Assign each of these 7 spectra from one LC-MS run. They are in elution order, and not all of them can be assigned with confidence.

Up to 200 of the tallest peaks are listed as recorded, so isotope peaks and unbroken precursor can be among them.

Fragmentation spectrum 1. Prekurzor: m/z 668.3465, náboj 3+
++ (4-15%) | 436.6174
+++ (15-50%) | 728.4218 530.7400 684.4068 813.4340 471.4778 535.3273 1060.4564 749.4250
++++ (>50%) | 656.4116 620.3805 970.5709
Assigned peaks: y6+ at 656.41; y9+ at 970.57; y10++ at 535.33; y12++ at 620.38; y13++ at 684.41; y15++ at 813.43
Likeliest peptide: ETM[Oxidation]EEQGLVAS[Formyl]KPVAITR
How sure: 0.40

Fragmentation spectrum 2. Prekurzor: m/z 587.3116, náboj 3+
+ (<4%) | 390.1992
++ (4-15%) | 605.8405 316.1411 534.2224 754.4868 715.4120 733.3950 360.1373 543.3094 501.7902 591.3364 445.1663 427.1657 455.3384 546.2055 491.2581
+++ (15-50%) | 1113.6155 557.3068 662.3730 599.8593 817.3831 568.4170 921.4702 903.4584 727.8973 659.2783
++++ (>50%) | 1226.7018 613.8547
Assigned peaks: y5+ at 534.22; b4+ at 455.34; b5+ at 568.42; b7+ at 754.49; b10+ at 1113.62; b10++ at 557.31; b11+ at 1226.70; b11++ at 613.85; b12++ at 662.37; b13++ at 727.90; int. C[Propionamide]GQ at 360.14
Likeliest peptide: KKVVIADC[Propionamide]GQLPMSEA
How sure: 0.40

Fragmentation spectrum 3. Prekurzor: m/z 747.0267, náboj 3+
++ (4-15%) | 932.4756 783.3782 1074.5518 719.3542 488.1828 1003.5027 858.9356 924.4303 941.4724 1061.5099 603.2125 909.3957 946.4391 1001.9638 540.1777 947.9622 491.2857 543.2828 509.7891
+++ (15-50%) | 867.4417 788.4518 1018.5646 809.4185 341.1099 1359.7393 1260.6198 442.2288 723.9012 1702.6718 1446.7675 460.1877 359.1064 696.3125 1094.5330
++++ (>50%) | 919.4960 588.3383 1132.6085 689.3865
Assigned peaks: y4+ at 491.29; y5+ at 588.34; y6+ at 689.39; y7+ at 788.45; y8+ at 919.50; y9+ at 1018.56; y9++ at 509.79; y10+ at 1132.61; y12+ at 1359.74; y13+ at 1446.77; y16++ at 867.44; y16-NH3++ at 858.94; b3-H2O+ at 341.11; b4-H2O+ at 488.18; b5-H2O+ at 603.21; int. PTDK at 442.23
Likeliest peptide: EDNFDATSNLNVMVTPTDKK
How sure: 0.99
Error: +4.8 ppm; Intensity explained: 65%; Species: Arabidopsis thaliana; Termini: one end was not made by the enzyme

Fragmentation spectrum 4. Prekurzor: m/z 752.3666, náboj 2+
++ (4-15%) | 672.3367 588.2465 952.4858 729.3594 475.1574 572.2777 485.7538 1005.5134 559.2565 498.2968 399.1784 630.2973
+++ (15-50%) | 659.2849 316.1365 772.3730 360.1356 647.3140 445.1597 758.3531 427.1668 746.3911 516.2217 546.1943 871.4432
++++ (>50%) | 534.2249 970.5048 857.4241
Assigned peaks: y5+ at 534.22; y6+ at 647.31; b5+ at 498.30; b6+ at 672.34; b7+ at 729.36; b8+ at 857.42; b9+ at 970.50; y5-H2O+ at 516.22; y7-NH3+ at 758.35; b9-H2O+ at 952.49; int. PMS at 316.14; int. C[Propionamide]GQ at 360.14
Likeliest peptide: VVIADC[Propionamide]GQLPMSEA
How sure: 0.40

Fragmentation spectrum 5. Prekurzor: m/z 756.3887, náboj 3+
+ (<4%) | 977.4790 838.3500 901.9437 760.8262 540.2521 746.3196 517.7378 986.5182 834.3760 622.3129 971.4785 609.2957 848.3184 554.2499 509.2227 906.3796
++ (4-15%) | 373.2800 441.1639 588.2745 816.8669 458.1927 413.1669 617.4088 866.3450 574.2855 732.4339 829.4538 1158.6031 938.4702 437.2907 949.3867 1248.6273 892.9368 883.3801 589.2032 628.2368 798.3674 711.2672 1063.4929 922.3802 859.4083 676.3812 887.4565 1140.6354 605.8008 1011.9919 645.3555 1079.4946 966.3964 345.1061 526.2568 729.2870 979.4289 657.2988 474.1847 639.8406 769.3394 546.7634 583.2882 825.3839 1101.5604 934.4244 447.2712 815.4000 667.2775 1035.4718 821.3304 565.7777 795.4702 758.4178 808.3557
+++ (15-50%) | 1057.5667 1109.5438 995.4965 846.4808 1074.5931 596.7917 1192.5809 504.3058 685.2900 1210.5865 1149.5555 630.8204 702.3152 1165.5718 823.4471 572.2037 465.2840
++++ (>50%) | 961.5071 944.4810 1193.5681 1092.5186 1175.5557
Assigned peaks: no ion series assigned
Likeliest peptide: unassigned

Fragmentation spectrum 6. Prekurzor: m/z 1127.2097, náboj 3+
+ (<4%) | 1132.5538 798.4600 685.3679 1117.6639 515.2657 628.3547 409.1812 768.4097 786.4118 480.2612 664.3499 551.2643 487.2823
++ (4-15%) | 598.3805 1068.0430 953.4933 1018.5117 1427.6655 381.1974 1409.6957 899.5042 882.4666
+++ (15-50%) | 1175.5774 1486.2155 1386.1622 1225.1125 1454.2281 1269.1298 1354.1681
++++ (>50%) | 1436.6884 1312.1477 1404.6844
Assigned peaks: y5+ at 598.38; y18++ at 1018.51; y19++ at 1068.04; y20++ at 1132.55; y23++ at 1269.13; y25++ at 1386.16; y26++ at 1436.69; y27++ at 1486.22; b4+ at 409.18; y25-CH4SO++ at 1354.17; y26-CH4SO++ at 1404.68; y26-H2O++ at 1427.67; y27-CH4SO++ at 1454.23; a4+ at 381.20
Likeliest peptide: GFGFVTM[Oxidation]SSVSEVEAAAQQFN[Deamidated]GYELDGRPLR
How sure: 0.75

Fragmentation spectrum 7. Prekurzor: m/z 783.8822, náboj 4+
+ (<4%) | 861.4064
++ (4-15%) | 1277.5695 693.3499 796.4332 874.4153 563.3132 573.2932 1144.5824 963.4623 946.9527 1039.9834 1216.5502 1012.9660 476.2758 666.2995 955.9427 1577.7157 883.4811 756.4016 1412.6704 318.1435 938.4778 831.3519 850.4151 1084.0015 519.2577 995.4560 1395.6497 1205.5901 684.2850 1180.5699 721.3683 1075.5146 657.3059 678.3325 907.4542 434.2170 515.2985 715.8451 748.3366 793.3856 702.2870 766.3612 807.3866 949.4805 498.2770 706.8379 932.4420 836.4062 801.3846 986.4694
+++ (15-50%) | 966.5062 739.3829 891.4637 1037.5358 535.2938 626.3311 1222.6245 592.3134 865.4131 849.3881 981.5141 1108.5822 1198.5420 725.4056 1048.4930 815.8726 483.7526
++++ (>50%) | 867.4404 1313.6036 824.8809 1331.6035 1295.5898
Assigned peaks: y4+ at 476.28; y5+ at 563.31; y6+ at 702.29; y12+ at 1331.60; y12++ at 666.30; y13++ at 715.85; y14+ at 1577.72; y15++ at 824.88; y16++ at 874.42; y17++ at 955.94; y18++ at 1012.97; y19++ at 1048.49; y20++ at 1084.00; b6+ at 535.29; b7+ at 592.31; b8+ at 739.38; b9+ at 867.44; b10+ at 966.51; b11+ at 1037.54; b12+ at 1108.58; b13+ at 1222.62; y6-H2O+ at 684.29; y7-H2O+ at 831.35; y11-H2O+ at 1216.55; y12-H2O+ at 1313.60; y12-H2O++ at 657.31; y13-H2O+ at 1412.67; y13-H2O++ at 706.84; y15-H2O++ at 815.87; y16-H2O++ at 865.41; y17-H2O++ at 946.95; y19-NH3++ at 1039.98; b8-H2O+ at 721.37; b9-NH3+ at 850.42; b10-NH3+ at 949.48; b13-NH3+ at 1205.59; int. PPVGF at 498.28; int. PPVGFQ at 626.33
Likeliest peptide: GPSPPVGFQVAANYVAM[Oxidation]VPSGQIFDSSLEK and an aluminium ion in place of three protons (+23.958 Da), position not fixed by the fragments
How sure: 0.90

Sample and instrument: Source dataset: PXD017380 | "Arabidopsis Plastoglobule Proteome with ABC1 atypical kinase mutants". Biological source: Arabidopsis thaliana. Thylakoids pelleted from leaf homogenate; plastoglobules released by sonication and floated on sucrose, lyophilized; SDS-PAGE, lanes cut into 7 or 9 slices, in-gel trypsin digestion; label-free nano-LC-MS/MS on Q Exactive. Recorded for this sample: strain: Col-0; time: 2.5 weeks growth; medium: soil, 16 hour photoperiod. The proteins were cleaved with trypsin. Mass spectrometer used: Q Exactive.